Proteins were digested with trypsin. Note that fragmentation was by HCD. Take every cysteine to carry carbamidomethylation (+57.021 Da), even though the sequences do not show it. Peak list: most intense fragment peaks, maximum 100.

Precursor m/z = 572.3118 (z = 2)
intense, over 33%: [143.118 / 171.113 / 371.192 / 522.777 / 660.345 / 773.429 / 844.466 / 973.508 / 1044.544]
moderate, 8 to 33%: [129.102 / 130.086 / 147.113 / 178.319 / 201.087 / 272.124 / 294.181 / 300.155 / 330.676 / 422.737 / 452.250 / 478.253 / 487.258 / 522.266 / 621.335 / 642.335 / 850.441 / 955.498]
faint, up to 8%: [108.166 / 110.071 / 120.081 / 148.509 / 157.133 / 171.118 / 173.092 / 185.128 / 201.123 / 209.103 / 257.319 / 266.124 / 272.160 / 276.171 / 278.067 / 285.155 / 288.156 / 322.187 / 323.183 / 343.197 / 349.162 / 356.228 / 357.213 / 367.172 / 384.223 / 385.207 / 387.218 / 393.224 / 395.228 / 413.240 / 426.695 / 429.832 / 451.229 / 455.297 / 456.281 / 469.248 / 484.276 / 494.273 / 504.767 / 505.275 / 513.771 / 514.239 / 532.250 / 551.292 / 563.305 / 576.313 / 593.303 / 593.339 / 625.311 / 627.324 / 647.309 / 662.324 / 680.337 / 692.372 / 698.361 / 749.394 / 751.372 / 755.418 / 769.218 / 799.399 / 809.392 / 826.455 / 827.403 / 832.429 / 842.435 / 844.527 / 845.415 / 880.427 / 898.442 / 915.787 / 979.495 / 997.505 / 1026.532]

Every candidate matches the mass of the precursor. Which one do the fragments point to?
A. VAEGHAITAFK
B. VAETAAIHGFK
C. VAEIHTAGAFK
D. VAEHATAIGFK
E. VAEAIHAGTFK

E, that is, VAEAIHAGTFK.

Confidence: very strong, 99%
Assignments:
660.345	y6
973.508	y9
522.777	y10++
171.113	b2
844.466	y8
773.429	y7
143.118	a2
1044.544	y10
371.192	b4
478.253	y9-H2O++
300.155	b3
487.258	y9++
201.087	int(AE)
272.124	int(AEA)
452.250	y4
955.498	y9-H2O
147.113	y1
422.737	y8++
330.676	y6++
129.102	y1-H2O
294.181	y2
621.335	b6
642.335	y6-H2O
850.441	b9
130.086	y1-NH3
173.092	int(AE-CO)
387.218	y7++
456.281	a5
110.071	immonium H
832.429	b9-H2O
322.187	int(AIH)
385.207	int(AEAI)
979.495	b10-H2O
563.305	p-H2O++
692.372	b7
1026.532	y10-H2O
484.276	b5
395.228	y3
513.771	y10-H2O++
120.081	immonium F
755.418	y7-H2O
343.197	a4
826.455	y8-H2O
505.275	y5-H2O
157.133	int(AI-CO)
272.160	a3
209.103	int(HA)
593.339	a6
997.505	b10
451.229	int(EAIH)
393.224	int(AIHA)
749.394	b8
367.172	int(HAGT)
266.124	int(HAG)
185.128	int(AI)
276.171	y2-H2O